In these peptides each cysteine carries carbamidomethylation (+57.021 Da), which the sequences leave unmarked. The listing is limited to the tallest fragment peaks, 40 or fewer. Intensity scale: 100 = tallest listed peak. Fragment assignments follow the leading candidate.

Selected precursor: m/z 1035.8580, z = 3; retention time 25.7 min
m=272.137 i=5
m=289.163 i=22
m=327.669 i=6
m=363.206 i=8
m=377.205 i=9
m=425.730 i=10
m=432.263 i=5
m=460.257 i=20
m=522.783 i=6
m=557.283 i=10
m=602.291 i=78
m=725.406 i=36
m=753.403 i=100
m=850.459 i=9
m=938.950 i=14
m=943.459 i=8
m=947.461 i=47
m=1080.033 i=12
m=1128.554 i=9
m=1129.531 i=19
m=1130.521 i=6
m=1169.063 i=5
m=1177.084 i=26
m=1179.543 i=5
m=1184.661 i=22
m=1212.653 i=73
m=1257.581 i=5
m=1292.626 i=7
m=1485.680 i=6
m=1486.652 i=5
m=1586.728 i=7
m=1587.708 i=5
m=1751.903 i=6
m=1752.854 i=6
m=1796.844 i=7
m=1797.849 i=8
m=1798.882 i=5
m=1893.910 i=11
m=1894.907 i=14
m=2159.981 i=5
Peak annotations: 289.163 is y2 +NR; 602.291 is y5 +PTD; 943.459 is y8 +NNI; 1129.531 is y10 +GE; 1257.581 is y11 +Q; 1485.680 is y13 +NN; 1586.728 is y14 +T; 1796.844 is y16 +PL; 1893.910 is y17 +P; 947.461 is y17++; 1080.033 is y20++ +PPA; 1128.554 is y21++ +P; 1177.084 is y22++ +P; 557.283 is b5; 327.669 is b6++ +P; 753.403 is b7 +V; 377.205 is b7++; 850.459 is b8 +P; 425.730 is b8++; 522.783 is b10++ +PP; 1212.653 is b12 +PA; 272.137 is y2-NH3; 938.950 is y17-NH3++; 725.406 is a7; 1184.661 is a12; 363.206 is internal PPPA; 460.257 is internal PPPPA; 1797.849 is y16 iso1; 1894.907 is y17 iso1
Hits:
1. RGTQNPVPPPPAPPLTNNQGENNIPTDNR (confident)
PTMs: none
Calculated mass: 3104.5388 Da
Error: +4.3 ppm
Residues whose order the peaks leave open: R1-N5, P11-A12, P14-L15, G20-E21, N22-I24, P25-D27, N28-R29

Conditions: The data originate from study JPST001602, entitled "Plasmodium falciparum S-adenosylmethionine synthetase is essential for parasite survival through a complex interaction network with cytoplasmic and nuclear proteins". The study characterises S-adenosylmethionine synthetase (PfSAMS) of Plasmodium falciparum with a conditional knockdown and proximity-dependent biotin identification (BioID). Parasite lines expressing PfSAMS fused to GFP-BirA were biotin-labelled, and biotinylated proteins from schizonts or gametocytes were enriched on streptavidin and compared with controls to define the PfSAMS interaction network. Recorded for this sample: organism: Plasmodium falciparum; strain: NF54; extract: streptavidin pull-down of biotinylated proteins; method: nanoLC-MS/MS Orbitrap Exploris 480 DDA positive mode. Digestion protease: trypsin. Which fragmentation method? HCD.